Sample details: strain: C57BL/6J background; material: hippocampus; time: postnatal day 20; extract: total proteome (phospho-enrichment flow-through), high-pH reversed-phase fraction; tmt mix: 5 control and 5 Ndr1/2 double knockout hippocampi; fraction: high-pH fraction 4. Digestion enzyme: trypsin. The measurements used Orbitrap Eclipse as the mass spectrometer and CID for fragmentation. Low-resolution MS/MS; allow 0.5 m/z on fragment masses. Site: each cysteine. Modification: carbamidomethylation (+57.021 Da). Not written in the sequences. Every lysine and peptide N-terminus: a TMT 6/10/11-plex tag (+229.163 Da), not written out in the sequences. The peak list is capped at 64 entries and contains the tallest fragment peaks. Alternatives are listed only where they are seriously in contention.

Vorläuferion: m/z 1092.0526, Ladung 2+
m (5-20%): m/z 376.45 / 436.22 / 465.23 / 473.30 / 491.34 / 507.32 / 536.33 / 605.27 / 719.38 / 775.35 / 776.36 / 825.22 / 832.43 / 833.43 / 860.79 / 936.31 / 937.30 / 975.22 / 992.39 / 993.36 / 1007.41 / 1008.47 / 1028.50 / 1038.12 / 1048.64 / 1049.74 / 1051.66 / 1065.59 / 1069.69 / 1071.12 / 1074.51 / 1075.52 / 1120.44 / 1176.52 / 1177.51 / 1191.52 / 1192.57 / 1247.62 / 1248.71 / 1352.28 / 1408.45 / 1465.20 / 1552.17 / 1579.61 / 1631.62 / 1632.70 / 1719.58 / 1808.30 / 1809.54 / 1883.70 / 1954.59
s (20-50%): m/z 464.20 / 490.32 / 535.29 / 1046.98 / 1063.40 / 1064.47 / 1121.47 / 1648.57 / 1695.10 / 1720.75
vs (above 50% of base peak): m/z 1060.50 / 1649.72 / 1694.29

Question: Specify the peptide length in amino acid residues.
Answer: It has 17 residues.

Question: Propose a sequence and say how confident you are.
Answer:
- AYAPSGCAIACGGLDNK (0.99)

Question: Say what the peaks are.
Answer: y1 (376.45) | a2 (436.22) | b2 (464.20) | b2+i (465.23) | y2-NH3 (473.30) | y2 (490.32) | y2+i (491.34) | a3 (507.32) | b3 (535.29) | b3+i (536.33) | y3 (605.27) | b5 (719.38) | y5 (775.35) | y14^2 (825.22) | y6 (832.43) | y6+i (833.43) | b7 (936.31) | y7 (992.39) | y7+i (993.36) | b8 (1007.41) | b8+i (1008.47) | y8 (1063.40) | b9 (1120.44) | y9 (1176.52) | b10 (1191.52) | y10 (1247.62) | b12 (1408.45) | y14-NH3 (1631.62) | y14-NH3+i (1632.70) | y14 (1648.57) | y15 (1719.58)

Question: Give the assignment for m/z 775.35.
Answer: m/z 775.35 is labelled y5, which refers to the last 5 residues (GLDNK), charge 1+.

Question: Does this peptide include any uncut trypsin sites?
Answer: No site was missed.

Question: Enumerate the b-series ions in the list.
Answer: b2, b3, b5, b7, b8, b9, b10 and b12.